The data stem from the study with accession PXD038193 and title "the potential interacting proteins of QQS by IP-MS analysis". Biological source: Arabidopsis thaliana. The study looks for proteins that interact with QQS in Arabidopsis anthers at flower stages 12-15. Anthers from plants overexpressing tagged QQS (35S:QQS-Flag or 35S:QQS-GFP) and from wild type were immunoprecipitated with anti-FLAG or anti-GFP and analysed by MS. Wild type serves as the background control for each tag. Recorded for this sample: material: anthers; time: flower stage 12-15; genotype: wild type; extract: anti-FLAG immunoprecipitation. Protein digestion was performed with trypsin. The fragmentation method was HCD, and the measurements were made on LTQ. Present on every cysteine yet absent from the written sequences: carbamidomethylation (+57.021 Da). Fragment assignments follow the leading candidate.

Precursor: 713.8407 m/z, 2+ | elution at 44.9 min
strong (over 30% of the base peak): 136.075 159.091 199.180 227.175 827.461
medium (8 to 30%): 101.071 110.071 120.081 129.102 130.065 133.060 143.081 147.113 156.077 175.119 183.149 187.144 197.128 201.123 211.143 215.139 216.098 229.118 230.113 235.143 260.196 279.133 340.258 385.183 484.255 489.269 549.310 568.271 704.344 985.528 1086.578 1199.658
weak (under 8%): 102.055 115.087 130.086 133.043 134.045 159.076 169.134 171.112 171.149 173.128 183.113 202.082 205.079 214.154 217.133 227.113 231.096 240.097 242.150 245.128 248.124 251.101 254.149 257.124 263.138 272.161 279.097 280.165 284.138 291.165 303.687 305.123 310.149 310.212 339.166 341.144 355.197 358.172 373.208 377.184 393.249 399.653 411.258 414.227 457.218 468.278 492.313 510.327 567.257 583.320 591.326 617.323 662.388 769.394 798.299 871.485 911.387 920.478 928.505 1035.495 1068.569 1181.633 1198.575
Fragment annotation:
147.113 y1 +K
260.196 y2 +L
549.310 y5 +GTM
662.388 y6 +I
920.478 y8 +EE
1035.495 y9 +D
1198.575 y10 +Y
229.118 b2 +LD
129.102 y1-H2O
130.086 y1-NH3
201.123 a2
102.055 E immonium
136.075 Y immonium
Proposed peptide: LDYDEEIGTMLK
Probability correct: 90%
PTMs: none | Formula: C62H99N13O23S | Mass error: -2.0 ppm | Bonds covered: 7 of 11 | Measured neutral mass: 1425.667 Da